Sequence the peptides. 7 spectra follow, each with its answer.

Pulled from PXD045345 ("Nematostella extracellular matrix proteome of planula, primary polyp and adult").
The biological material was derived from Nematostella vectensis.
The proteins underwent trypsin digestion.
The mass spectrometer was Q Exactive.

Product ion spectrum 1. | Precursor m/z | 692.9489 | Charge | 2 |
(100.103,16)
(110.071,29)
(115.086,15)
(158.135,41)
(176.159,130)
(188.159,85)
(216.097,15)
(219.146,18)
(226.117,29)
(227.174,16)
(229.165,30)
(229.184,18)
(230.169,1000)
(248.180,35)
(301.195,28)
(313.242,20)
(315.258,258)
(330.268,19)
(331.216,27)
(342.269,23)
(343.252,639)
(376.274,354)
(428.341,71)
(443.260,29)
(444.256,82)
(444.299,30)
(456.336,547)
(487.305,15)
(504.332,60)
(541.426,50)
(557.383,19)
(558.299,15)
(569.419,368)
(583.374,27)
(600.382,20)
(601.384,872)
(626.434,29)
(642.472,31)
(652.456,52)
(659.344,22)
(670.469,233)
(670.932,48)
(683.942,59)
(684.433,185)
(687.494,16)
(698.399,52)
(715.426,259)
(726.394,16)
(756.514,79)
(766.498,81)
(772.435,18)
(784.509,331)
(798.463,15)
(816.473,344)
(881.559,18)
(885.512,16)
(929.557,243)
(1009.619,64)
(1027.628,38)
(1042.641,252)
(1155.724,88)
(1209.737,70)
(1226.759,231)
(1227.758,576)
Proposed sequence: [TMT6plex]-LLLTNPQK[TMT6plex]
Conf.: secure
Matched intensity: 78%; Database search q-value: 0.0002; Stretches of unproven order: none
Fragment matches:
(100.103,16) (none)
(110.071,29) (none)
(115.086,15) (none)
(158.135,41) (none)
(176.159,130) (none)
(188.159,85) (none)
(216.097,15) (internal-TN)
(219.146,18) (none)
(226.117,29) (internal-PQ)
(227.174,16) (internal-LL)
(229.165,30) (none)
(229.184,18) (none)
(230.169,1000) (tag ion)
(248.180,35) (none)
(301.195,28) (none)
(313.242,20) (none)
(315.258,258) (a1+)
(330.268,19) (none)
(331.216,27) (none)
(342.269,23) (none)
(343.252,639) (b1+)
(376.274,354) (y1+)
(428.341,71) (a2+)
(443.260,29) (none)
(444.256,82) (none)
(444.299,30) (none)
(456.336,547) (b2+)
(487.305,15) (y2-NH3+)
(504.332,60) (y2+)
(541.426,50) (a3+)
(557.383,19) (none)
(558.299,15) (none)
(569.419,368) (b3+)
(583.374,27) (y3-H2O+)
(600.382,20) (none)
(601.384,872) (y3+)
(626.434,29) (none)
(642.472,31) (a4+)
(652.456,52) (b4-H2O+)
(659.344,22) (none)
(670.469,233) (b4+)
(670.932,48) (none)
(683.942,59) (prec-H2O++)
(684.433,185) (prec-NH3++)
(687.494,16) (none)
(698.399,52) (y4-NH3+)
(715.426,259) (y4+)
(726.394,16) (none)
(756.514,79) (a5+)
(766.498,81) (b5-H2O+)
(772.435,18) (none)
(784.509,331) (b5+)
(798.463,15) (y5-H2O+)
(816.473,344) (y5+)
(881.559,18) (b6+)
(885.512,16) (none)
(929.557,243) (y6+)
(1009.619,64) (b7+)
(1027.628,38) (none)
(1042.641,252) (y7+)
(1155.724,88) (none)
(1209.737,70) (none)
(1226.759,231) (none)
(1227.758,576) (none)

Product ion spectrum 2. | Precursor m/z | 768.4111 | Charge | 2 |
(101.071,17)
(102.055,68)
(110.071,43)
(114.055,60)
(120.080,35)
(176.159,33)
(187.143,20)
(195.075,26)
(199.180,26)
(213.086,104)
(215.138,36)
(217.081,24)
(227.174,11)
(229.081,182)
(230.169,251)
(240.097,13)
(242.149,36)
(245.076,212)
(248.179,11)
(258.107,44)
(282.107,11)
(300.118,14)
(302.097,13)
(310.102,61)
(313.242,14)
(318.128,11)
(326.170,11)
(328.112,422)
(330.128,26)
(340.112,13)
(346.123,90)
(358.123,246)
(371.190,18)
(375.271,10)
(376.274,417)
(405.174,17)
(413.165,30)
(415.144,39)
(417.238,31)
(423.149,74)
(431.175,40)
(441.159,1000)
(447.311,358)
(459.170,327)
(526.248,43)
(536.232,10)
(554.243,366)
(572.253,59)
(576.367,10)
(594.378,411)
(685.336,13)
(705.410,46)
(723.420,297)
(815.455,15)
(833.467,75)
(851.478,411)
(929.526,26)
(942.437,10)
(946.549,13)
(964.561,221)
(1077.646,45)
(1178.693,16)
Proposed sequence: [Acetyl]-ADETLIQEFAK[TMT6plex]
Conf.: secure
Matched intensity: 91%; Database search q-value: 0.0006; Stretches of unproven order: none
Fragment matches:
(101.071,17) (Imm-Q)
(102.055,68) (Imm-E)
(110.071,43) (none)
(114.055,60) (b1+)
(120.080,35) (Imm-F)
(176.159,33) (none)
(187.143,20) (internal-TL-CO)
(195.075,26) (none)
(199.180,26) (internal-LI-CO)
(213.086,104) (none)
(215.138,36) (internal-TL)
(217.081,24) (internal-DE-CO)
(227.174,11) (internal-LI)
(229.081,182) (b2+)
(230.169,251) (tag ion)
(240.097,13) (internal-QE-H2O)
(242.149,36) (internal-IQ)
(245.076,212) (internal-DE)
(248.179,11) (none)
(258.107,44) (internal-QE)
(282.107,11) (none)
(300.118,14) (none)
(302.097,13) (none)
(310.102,61) (none)
(313.242,14) (none)
(318.128,11) (none)
(326.170,11) (none)
(328.112,422) (internal-DET-H2O)
(330.128,26) (a3+)
(340.112,13) (b3-H2O+)
(346.123,90) (internal-DET)
(358.123,246) (b3+)
(371.190,18) (internal-IQE)
(375.271,10) (none)
(376.274,417) (y1+)
(405.174,17) (internal-QEF)
(413.165,30) (none)
(415.144,39) (none)
(417.238,31) (y5-H2O++)
(423.149,74) (none)
(431.175,40) (a4+)
(441.159,1000) (b4-H2O+)
(447.311,358) (y2+)
(459.170,327) (b4+)
(526.248,43) (none)
(536.232,10) (none)
(554.243,366) (b5-H2O+)
(572.253,59) (b5+)
(576.367,10) (y3-H2O+)
(594.378,411) (y3+)
(685.336,13) (b6+)
(705.410,46) (y4-H2O+)
(723.420,297) (y4+)
(815.455,15) (none)
(833.467,75) (y5-H2O+)
(851.478,411) (y5+)
(929.526,26) (none)
(942.437,10) (b8+)
(946.549,13) (y6-H2O+)
(964.561,221) (y6+)
(1077.646,45) (y7+)
(1178.693,16) (y8+)

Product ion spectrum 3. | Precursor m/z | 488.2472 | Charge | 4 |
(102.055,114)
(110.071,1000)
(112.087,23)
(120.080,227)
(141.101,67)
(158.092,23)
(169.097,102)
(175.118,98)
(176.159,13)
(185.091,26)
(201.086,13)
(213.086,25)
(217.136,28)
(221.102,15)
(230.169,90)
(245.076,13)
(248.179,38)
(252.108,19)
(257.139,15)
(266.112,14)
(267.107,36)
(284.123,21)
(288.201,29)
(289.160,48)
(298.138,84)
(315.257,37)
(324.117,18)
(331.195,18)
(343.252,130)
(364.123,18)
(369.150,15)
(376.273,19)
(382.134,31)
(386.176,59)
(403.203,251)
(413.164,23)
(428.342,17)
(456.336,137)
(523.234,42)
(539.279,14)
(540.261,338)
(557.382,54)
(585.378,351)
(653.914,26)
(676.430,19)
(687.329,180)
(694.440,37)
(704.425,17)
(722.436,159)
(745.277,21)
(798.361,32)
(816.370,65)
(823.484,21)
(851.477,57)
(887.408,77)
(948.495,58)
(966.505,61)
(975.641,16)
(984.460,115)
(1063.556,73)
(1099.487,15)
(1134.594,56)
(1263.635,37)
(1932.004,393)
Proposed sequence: [TMT6plex]-LLEHEDPAEFHNNR
Conf.: secure
Matched intensity: 87%; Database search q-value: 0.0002; Stretches of unproven order: none
Fragment matches:
(102.055,114) (Imm-E)
(110.071,1000) (Imm-H)
(112.087,23) (Imm-R-NH3)
(120.080,227) (Imm-F)
(141.101,67) (internal-PA-CO)
(158.092,23) (y1-NH3+)
(169.097,102) (internal-PA)
(175.118,98) (y1+)
(176.159,13) (none)
(185.091,26) (internal-DP-CO)
(201.086,13) (internal-AE)
(213.086,25) (internal-DP)
(217.136,28) (none)
(221.102,15) (none)
(230.169,90) (tag ion)
(245.076,13) (internal-ED)
(248.179,38) (none)
(252.108,19) (internal-HN)
(257.139,15) (none)
(266.112,14) (none)
(267.107,36) (internal-EH)
(284.123,21) (internal-DPA)
(288.201,29) (none)
(289.160,48) (y2+)
(298.138,84) (internal-PAE)
(315.257,37) (a1+)
(324.117,18) (none)
(331.195,18) (none)
(343.252,130) (b1+)
(364.123,18) (internal-HED-H2O)
(369.150,15) (none)
(376.273,19) (none)
(382.134,31) (internal-HED)
(386.176,59) (y3-NH3+)
(403.203,251) (y3+)
(413.164,23) (internal-EDPA)
(428.342,17) (a2+)
(456.336,137) (b2+)
(523.234,42) (y4-NH3+)
(539.279,14) (none)
(540.261,338) (y4+)
(557.382,54) (a3+)
(585.378,351) (b3+)
(653.914,26) (none)
(676.430,19) (none)
(687.329,180) (y5+)
(694.440,37) (a4+)
(704.425,17) (b4-H2O+)
(722.436,159) (b4+)
(745.277,21) (none)
(798.361,32) (y6-H2O+)
(816.370,65) (y6+)
(823.484,21) (a5+)
(851.477,57) (b5+)
(887.408,77) (y7+)
(948.495,58) (b6-H2O+)
(966.505,61) (b6+)
(975.641,16) (none)
(984.460,115) (y8+)
(1063.556,73) (b7+)
(1099.487,15) (y9+)
(1134.594,56) (b8+)
(1263.635,37) (b9+)
(1932.004,393) (none)

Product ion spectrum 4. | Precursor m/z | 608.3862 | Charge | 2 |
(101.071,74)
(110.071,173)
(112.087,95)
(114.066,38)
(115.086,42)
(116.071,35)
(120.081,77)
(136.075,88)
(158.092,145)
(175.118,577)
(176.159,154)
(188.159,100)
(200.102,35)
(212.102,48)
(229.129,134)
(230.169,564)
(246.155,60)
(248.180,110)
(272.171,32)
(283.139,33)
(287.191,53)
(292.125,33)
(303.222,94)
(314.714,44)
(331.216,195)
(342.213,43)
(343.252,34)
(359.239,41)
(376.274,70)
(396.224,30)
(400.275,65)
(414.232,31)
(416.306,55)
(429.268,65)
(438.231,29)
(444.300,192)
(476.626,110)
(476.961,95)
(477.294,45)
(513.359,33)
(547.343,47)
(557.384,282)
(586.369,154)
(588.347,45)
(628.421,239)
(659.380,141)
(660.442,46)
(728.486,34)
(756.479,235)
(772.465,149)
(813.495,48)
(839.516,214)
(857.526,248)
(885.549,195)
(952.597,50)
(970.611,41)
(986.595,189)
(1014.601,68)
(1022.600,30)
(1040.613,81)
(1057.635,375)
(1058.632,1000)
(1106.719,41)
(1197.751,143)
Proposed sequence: [TMT6plex]-TLLAQTIAR
Conf.: secure
Matched intensity: 52%; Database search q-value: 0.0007; Stretches of unproven order: none
Fragment matches:
(101.071,74) (Imm-Q)
(110.071,173) (none)
(112.087,95) (Imm-R-NH3)
(114.066,38) (none)
(115.086,42) (none)
(116.071,35) (none)
(120.081,77) (none)
(136.075,88) (none)
(158.092,145) (y1-NH3+)
(175.118,577) (y1+)
(176.159,154) (none)
(188.159,100) (none)
(200.102,35) (internal-AQ)
(212.102,48) (none)
(229.129,134) (y2-NH3+)
(230.169,564) (tag ion)
(246.155,60) (y2+)
(248.180,110) (none)
(272.171,32) (none)
(283.139,33) (none)
(287.191,53) (none)
(292.125,33) (none)
(303.222,94) (a1+)
(314.714,44) (none)
(331.216,195) (b1+)
(342.213,43) (y3-NH3+)
(343.252,34) (none)
(359.239,41) (y3+)
(376.274,70) (none)
(396.224,30) (none)
(400.275,65) (none)
(414.232,31) (internal-LAQT)
(416.306,55) (a2+)
(429.268,65) (none)
(438.231,29) (none)
(444.300,192) (b2+)
(476.626,110) (none)
(476.961,95) (none)
(477.294,45) (none)
(513.359,33) (none)
(547.343,47) (none)
(557.384,282) (b3+)
(586.369,154) (none)
(588.347,45) (y5+)
(628.421,239) (b4+)
(659.380,141) (y6+)
(660.442,46) (none)
(728.486,34) (a5+)
(756.479,235) (b5+)
(772.465,149) (y7+)
(813.495,48) (none)
(839.516,214) (b6-H2O+)
(857.526,248) (b6+)
(885.549,195) (y8+)
(952.597,50) (b7-H2O+)
(970.611,41) (b7+)
(986.595,189) (none)
(1014.601,68) (none)
(1022.600,30) (none)
(1040.613,81) (none)
(1057.635,375) (none)
(1058.632,1000) (none)
(1106.719,41) (none)
(1197.751,143) (none)

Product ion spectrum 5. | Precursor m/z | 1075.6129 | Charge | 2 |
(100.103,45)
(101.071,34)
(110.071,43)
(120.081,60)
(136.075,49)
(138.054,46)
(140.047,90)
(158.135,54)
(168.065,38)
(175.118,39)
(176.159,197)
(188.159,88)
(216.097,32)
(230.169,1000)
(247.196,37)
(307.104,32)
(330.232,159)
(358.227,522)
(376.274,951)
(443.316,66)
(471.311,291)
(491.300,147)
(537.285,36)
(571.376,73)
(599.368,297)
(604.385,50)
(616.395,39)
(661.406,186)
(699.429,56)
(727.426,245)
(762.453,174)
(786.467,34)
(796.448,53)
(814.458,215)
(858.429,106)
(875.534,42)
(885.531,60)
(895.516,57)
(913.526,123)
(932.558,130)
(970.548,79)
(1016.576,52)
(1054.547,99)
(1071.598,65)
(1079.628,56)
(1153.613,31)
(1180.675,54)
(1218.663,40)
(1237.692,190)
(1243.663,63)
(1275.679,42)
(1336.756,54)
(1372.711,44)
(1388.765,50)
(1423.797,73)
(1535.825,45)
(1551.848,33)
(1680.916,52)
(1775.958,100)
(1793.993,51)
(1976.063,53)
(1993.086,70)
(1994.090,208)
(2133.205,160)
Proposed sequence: [TMT6plex]-QLQQSVGTFGLTGLDK[TMT6plex]
Conf.: secure
Matched intensity: 76%; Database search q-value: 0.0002; Stretches of unproven order: none
Fragment matches:
(100.103,45) (none)
(101.071,34) (Imm-Q)
(110.071,43) (none)
(120.081,60) (Imm-F)
(136.075,49) (none)
(138.054,46) (none)
(140.047,90) (none)
(158.135,54) (none)
(168.065,38) (none)
(175.118,39) (none)
(176.159,197) (none)
(188.159,88) (none)
(216.097,32) (internal-QS)
(230.169,1000) (tag ion)
(247.196,37) (none)
(307.104,32) (none)
(330.232,159) (a1+)
(358.227,522) (b1+)
(376.274,951) (y1+)
(443.316,66) (a2+)
(471.311,291) (b2+)
(491.300,147) (y2+)
(537.285,36) (none)
(571.376,73) (a3+)
(599.368,297) (b3+)
(604.385,50) (y3+)
(616.395,39) (none)
(661.406,186) (y4+)
(699.429,56) (a4+)
(727.426,245) (b4+)
(762.453,174) (y5+)
(786.467,34) (a5+)
(796.448,53) (b5-H2O+)
(814.458,215) (b5+)
(858.429,106) (none)
(875.534,42) (y6+)
(885.531,60) (a6+)
(895.516,57) (b6-H2O+)
(913.526,123) (b6+)
(932.558,130) (y7+)
(970.548,79) (b7+)
(1016.576,52) (none)
(1054.547,99) (none)
(1071.598,65) (b8+)
(1079.628,56) (y8+)
(1153.613,31) (none)
(1180.675,54) (y9+)
(1218.663,40) (b9+)
(1237.692,190) (y10+)
(1243.663,63) (none)
(1275.679,42) (b10+)
(1336.756,54) (y11+)
(1372.711,44) (none)
(1388.765,50) (b11+)
(1423.797,73) (y12+)
(1535.825,45) (none)
(1551.848,33) (y13+)
(1680.916,52) (none)
(1775.958,100) (y15-NH3+)
(1793.993,51) (none)
(1976.063,53) (none)
(1993.086,70) (none)
(1994.090,208) (none)
(2133.205,160) (none)

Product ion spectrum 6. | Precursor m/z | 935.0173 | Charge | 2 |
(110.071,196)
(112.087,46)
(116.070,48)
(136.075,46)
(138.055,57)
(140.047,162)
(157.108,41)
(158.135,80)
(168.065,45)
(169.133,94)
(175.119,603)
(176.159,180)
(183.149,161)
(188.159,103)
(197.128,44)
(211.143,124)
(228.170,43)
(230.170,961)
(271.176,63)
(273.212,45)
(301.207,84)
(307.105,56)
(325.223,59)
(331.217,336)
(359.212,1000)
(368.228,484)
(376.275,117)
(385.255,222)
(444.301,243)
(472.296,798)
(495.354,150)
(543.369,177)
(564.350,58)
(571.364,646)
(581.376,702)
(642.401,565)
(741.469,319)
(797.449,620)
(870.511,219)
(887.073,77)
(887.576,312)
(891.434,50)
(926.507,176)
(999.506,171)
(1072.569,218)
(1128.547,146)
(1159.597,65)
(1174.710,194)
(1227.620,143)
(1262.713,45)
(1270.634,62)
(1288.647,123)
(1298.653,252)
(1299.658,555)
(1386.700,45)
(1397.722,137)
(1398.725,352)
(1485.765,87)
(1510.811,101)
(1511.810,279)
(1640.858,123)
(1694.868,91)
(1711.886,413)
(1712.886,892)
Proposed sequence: [TMT6plex]-ELVAVESDSEPVPIR
Conf.: secure
Matched intensity: 66%; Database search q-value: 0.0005; Stretches of unproven order: S7-D8, P11-V12, P13-I14
Fragment matches:
(110.071,196) (none)
(112.087,46) (Imm-R-NH3)
(116.070,48) (none)
(136.075,46) (none)
(138.055,57) (none)
(140.047,162) (none)
(157.108,41) (y1-H2O+)
(158.135,80) (none)
(168.065,45) (none)
(169.133,94) (internal-PV-CO)
(175.119,603) (y1+)
(176.159,180) (none)
(183.149,161) (internal-PI-CO)
(188.159,103) (none)
(197.128,44) (internal-PV)
(211.143,124) (internal-PI)
(228.170,43) (none)
(230.170,961) (tag ion)
(271.176,63) (y2-NH3+)
(273.212,45) (none)
(301.207,84) (none)
(307.105,56) (none)
(325.223,59) (none)
(331.217,336) (a1+)
(359.212,1000) (b1+)
(368.228,484) (y3-NH3+)
(376.275,117) (none)
(385.255,222) (y3+)
(444.301,243) (a2+)
(472.296,798) (b2+)
(495.354,150) (none)
(543.369,177) (a3+)
(564.350,58) (y5-NH3+)
(571.364,646) (b3+)
(581.376,702) (y5+)
(642.401,565) (b4+)
(741.469,319) (b5+)
(797.449,620) (y7+)
(870.511,219) (b6+)
(887.073,77) (none)
(887.576,312) (none)
(891.434,50) (none)
(926.507,176) (none)
(999.506,171) (y9+)
(1072.569,218) (b8+)
(1128.547,146) (y10+)
(1159.597,65) (b9+)
(1174.710,194) (none)
(1227.620,143) (y11+)
(1262.713,45) (none)
(1270.634,62) (b10-H2O+)
(1288.647,123) (b10+)
(1298.653,252) (y12+)
(1299.658,555) (none)
(1386.700,45) (none)
(1397.722,137) (y13+)
(1398.725,352) (none)
(1485.765,87) (none)
(1510.811,101) (y14+)
(1511.810,279) (none)
(1640.858,123) (none)
(1694.868,91) (none)
(1711.886,413) (none)
(1712.886,892) (none)

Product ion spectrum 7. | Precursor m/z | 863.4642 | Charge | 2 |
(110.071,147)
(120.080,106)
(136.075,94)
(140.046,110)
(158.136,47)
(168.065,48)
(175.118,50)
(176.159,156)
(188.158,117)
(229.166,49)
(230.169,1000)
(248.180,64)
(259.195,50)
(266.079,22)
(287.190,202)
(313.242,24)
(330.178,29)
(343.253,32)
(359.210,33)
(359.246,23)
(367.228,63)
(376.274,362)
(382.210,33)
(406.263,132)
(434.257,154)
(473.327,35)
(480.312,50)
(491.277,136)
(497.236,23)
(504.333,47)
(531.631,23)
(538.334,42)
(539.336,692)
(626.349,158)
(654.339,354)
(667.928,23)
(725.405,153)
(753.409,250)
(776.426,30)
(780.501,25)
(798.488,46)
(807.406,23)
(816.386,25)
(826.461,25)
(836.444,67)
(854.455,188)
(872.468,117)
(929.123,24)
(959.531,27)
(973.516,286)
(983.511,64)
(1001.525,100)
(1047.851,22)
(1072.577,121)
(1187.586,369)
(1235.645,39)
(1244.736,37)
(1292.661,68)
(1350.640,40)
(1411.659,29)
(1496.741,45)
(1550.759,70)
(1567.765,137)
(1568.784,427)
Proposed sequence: [TMT6plex]-GFGYVTFADYK[TMT6plex]
Conf.: secure
Matched intensity: 69%; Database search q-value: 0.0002; Stretches of unproven order: A8-D9
Fragment matches:
(110.071,147) (none)
(120.080,106) (Imm-F)
(136.075,94) (Imm-Y)
(140.046,110) (none)
(158.136,47) (none)
(168.065,48) (none)
(175.118,50) (none)
(176.159,156) (none)
(188.158,117) (none)
(229.166,49) (none)
(230.169,1000) (tag ion)
(248.180,64) (none)
(259.195,50) (a1+)
(266.079,22) (none)
(287.190,202) (b1+)
(313.242,24) (none)
(330.178,29) (none)
(343.253,32) (none)
(359.210,33) (none)
(359.246,23) (y1-NH3+)
(367.228,63) (none)
(376.274,362) (y1+)
(382.210,33) (none)
(406.263,132) (a2+)
(434.257,154) (b2+)
(473.327,35) (none)
(480.312,50) (none)
(491.277,136) (b3+)
(497.236,23) (none)
(504.333,47) (none)
(531.631,23) (none)
(538.334,42) (none)
(539.336,692) (y2+)
(626.349,158) (a4+)
(654.339,354) (b4+)
(667.928,23) (none)
(725.405,153) (y4+)
(753.409,250) (b5+)
(776.426,30) (none)
(780.501,25) (none)
(798.488,46) (none)
(807.406,23) (none)
(816.386,25) (none)
(826.461,25) (a6+)
(836.444,67) (b6-H2O+)
(854.455,188) (b6+)
(872.468,117) (y5+)
(929.123,24) (none)
(959.531,27) (none)
(973.516,286) (y6+)
(983.511,64) (b7-H2O+)
(1001.525,100) (b7+)
(1047.851,22) (none)
(1072.577,121) (none)
(1187.586,369) (b9+)
(1235.645,39) (y8+)
(1244.736,37) (none)
(1292.661,68) (y9+)
(1350.640,40) (b10+)
(1411.659,29) (none)
(1496.741,45) (none)
(1550.759,70) (none)
(1567.765,137) (none)
(1568.784,427) (none)